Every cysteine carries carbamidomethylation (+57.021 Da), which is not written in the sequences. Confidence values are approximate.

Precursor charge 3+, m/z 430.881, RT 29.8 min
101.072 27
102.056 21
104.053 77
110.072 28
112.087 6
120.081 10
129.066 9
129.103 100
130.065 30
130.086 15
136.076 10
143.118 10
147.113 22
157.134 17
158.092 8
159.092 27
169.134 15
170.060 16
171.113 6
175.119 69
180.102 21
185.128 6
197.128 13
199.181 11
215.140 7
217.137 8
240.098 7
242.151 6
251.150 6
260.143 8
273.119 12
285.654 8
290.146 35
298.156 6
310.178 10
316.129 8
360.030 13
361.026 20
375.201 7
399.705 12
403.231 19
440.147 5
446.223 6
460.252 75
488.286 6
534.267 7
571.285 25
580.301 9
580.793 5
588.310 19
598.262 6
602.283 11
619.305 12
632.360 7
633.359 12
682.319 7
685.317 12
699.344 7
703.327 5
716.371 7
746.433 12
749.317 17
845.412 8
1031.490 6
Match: MKWEQQGLDR, 0.99
Modified residues: none
Molecular formula: C55H87N17O17S
Calculated mass: 1289.6187 Da
Bonds covered: 9 of 9
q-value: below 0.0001
Protein: Thiamine-phosphate diphosphorylase (Pden_0038, A1AY11)
Protein positions: 130-139
Species: Paracoccus denitrificans
Stretches of unproven order: none
Peaks accounted for: imm. Q 101.072; imm. E 102.056; imm. M 104.053; imm. R-NH3 112.087; int. GL-CO 143.118; y1-NH3+ 158.092; imm. W 159.092; int. GL 171.113; y1+ 175.119; b2+ 260.143; y2-NH3+ 273.119; y5-H2O++ 285.654; y2+ 290.146; int. WE 316.129; y3+ 403.231; b3+ 446.223; y4+ 460.252; y5-NH3+ 571.285; y9++ 580.301; y5+ 588.310; b5-H2O+ 685.317; y6-NH3+ 699.344; b5+ 703.327; y6+ 716.371; y7+ 845.412; y8+ 1031.490

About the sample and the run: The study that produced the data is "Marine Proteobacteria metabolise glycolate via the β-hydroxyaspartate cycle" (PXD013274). The analysed material came from Paracoccus denitrificans PD1222. Recorded for this sample: strain: PD1222; material: cells; time: mid-exponential phase; extract: SDS lysate, tryptic peptides (SP3). Protein cleavage by trypsin. Analysis was carried out on Q Exactive.